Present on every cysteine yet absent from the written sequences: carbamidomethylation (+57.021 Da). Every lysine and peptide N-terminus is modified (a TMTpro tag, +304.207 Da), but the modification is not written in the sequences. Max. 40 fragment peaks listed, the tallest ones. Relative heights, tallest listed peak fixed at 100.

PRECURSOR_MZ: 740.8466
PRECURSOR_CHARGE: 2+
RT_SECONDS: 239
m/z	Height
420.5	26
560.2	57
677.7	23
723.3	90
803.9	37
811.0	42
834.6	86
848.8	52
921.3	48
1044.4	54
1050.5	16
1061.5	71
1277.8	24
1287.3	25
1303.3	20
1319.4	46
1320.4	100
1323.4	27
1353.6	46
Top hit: DQEEDEQQR
Match probability: 95%
Modifications: only the fixed ones
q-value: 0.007
From protein: Rab GTPase-binding effector protein 1 (Rabep1, O35551)
Location: 320-328
Protein's organism: Mus musculus
Precursor neutral mass: 1479.679 Da
Stretches of unproven order: Q2-D5, Q7-R9
Ion assignments: y8 = 1061.5, y4 = 560.2, b5 = 921.3, b1 = 420.5, b6 = 1050.5

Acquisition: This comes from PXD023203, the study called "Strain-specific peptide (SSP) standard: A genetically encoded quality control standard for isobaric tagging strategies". The sample analysed here came from Mus musculus. Mouse liver proteins digested with trypsin, peptides labelled with TMTpro 16-plex, pooled 1:1 across channels, C18 SPE; Orbitrap Eclipse LC-MS with hrMS2, SPS-MS3 or RTS-MS3 acquisition, with or without FAIMS. Sample conditions: material: liver; mixed channels: liver from 8 mouse strains (129S1/SvImJ, A/J, C57BL/6J, CAST/EiJ, NOD/ShiLtJ, NZO/HlLtJ, PWK/PhJ, WSB/EiJ). The proteins were cleaved with trypsin. The peptide ions were fragmented by CID; the mass spectrometer was Orbitrap Eclipse. Fragment tolerance: 0.5 m/z.